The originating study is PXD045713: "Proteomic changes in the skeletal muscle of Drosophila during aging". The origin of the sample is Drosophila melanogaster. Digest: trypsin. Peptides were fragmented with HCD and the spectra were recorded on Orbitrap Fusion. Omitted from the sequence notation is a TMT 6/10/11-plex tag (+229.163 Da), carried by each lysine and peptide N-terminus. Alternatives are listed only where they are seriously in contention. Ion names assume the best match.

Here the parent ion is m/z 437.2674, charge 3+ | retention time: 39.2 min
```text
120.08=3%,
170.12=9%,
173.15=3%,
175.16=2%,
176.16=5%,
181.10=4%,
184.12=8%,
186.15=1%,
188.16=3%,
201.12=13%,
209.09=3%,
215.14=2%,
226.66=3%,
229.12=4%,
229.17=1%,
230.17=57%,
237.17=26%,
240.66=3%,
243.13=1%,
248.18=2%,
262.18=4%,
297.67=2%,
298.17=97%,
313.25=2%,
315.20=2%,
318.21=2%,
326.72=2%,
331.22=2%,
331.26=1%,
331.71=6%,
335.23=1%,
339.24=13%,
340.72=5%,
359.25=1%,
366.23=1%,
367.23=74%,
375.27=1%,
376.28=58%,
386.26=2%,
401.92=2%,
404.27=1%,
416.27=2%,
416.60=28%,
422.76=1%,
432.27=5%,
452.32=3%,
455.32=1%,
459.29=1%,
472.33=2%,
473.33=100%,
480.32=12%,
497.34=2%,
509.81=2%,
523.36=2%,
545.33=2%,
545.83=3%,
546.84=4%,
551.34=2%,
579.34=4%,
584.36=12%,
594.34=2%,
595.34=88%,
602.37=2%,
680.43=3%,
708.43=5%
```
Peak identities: 473.33 [y2], 298.17 [b3²⁺], 595.34 [b3], 367.23 [b1], 376.28 [y1], 230.17 [cleaved tag], 237.17 [y2²⁺], 339.24 [a1], 201.12 [int(ID-CO)], 480.32 [b2], 584.36 [y3-H2O], 184.12 [b1²⁺], 708.43 [b4], 229.12 [int(ID)], 240.66 [b2²⁺], 452.32 [a2], 680.43 [a4], 602.37 [y3], 215.14 [int(IE-CO)], 359.25 [y1-NH3], 455.32 [y2-H2O], 243.13 [int(IE)]
Proposed sequence: HIDIEPK
Posterior probability: 0.99
Chemical formula: C54[13C]8H102N12[15N]2O16 | Calculated mass: 1308.7807 Da | Mass error: -0.3 ppm | Intensity explained: 81% | Backbone bonds with an ion: 6 of 6 | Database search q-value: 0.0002 | Stretches of unproven order: none